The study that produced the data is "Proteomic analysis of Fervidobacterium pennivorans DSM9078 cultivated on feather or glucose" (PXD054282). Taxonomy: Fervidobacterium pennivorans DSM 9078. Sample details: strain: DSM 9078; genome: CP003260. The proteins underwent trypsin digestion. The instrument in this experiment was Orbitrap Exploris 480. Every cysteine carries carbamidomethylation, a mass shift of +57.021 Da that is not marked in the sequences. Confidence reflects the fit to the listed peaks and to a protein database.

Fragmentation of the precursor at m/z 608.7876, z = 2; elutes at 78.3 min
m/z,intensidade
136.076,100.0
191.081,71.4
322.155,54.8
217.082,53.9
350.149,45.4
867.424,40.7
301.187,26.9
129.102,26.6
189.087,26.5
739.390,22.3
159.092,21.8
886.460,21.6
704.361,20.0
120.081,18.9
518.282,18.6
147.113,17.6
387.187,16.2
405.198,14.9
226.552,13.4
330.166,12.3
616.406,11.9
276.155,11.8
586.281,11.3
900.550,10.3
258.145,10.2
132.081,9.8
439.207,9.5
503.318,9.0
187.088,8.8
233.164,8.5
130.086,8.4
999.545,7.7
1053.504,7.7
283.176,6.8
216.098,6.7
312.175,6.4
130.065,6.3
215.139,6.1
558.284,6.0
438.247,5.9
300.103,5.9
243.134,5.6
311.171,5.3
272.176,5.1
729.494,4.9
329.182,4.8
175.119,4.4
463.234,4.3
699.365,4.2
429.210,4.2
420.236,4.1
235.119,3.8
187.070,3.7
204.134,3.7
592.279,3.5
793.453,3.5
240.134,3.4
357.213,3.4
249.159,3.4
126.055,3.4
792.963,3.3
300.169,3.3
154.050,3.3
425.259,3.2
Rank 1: YWYWIEEK, 0.99
Mods: none
Calculated mass: 1215.5601 Da
Explained intensity: 49%
Backbone bonds with an ion: 7 of 7
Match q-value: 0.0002
From protein: Histidine--tRNA ligase (hisS, H9UEH2)
Location: 18-25
Taxon: Fervidobacterium pennivorans
Observed mass: 1215.561 Da
Order not fixed by the main ion series: none
Fragment annotation: 147.113 -> y1, 276.155 -> y2, 405.198 -> y3, 518.282 -> y4, 704.361 -> y5, 867.424 -> y6, 1053.504 -> y7, 350.149 -> b2, 129.102 -> y1-H2O, 130.086 -> y1-NH3, 258.145 -> y2-H2O, 387.187 -> y3-H2O, 322.155 -> a2, 215.139 -> int(IE-CO), 243.134 -> int(IE), 272.176 -> int(WI-CO), 300.169 -> int(WI), 429.210 -> int(WIE), 463.234 -> int(YWI), 592.279 -> int(YWIE), 136.076 -> Y immonium, 159.092 -> W immonium